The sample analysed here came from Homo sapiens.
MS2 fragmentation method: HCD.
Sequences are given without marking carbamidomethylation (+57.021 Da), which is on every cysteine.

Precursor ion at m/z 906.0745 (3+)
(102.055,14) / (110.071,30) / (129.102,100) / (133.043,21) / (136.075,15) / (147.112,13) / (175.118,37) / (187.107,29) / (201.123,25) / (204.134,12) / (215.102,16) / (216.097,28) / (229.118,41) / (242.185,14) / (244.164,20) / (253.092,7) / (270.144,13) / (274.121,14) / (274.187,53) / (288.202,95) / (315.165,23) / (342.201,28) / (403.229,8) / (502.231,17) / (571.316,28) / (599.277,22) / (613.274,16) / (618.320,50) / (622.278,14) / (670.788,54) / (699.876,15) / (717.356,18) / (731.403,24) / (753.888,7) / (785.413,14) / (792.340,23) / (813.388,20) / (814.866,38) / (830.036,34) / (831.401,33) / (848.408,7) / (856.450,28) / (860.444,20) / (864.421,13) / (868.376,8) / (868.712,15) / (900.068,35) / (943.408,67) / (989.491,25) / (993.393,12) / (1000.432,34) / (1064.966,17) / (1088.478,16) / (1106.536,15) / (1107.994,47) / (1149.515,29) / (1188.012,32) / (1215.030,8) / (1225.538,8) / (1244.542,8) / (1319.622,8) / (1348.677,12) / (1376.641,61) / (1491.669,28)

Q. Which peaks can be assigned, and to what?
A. {"943.408": "y(16)++", "1376.641": "y(12)", "670.788": "b(11)++", "274.187": "y(2)", "618.320": "y(5)", "1107.994": "y(19)++", "229.118": "b(2)", "814.866": "y(14)++", "175.118": "y(1)", "900.068": "prec-H2O+++", "830.036": "y(21)+++", "1000.432": "y(17)++", "831.401": "b(7)", "1188.012": "y(20)++", "110.071": "H immonium", "1149.515": "y(9)", "1491.669": "y(13)", "216.097": "int. SQ", "342.201": "b(3)", "201.123": "a(2)", "989.491": "y(8)", "731.403": "y(6)", "792.340": "y(20)+++", "133.043": "C(cam) immonium", "860.444": "y(7)", "813.388": "b(7)-H2O", "717.356": "b(6)", "502.231": "b(4)", "613.274": "b(10)++", "1088.478": "b(9)", "868.712": "y(22)+++ iso1", "274.121": "int. IC", "102.055": "E immonium", "1244.542": "y(21)++", "1225.538": "b(10)", "1319.622": "y(11)", "403.229": "y(3)", "868.376": "y(22)+++", "253.092": "int. HN(+0.98)"}

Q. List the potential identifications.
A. LDICSKNPCHN(+0.98)GGLCEEISQEVR
Estimated confidence: 99%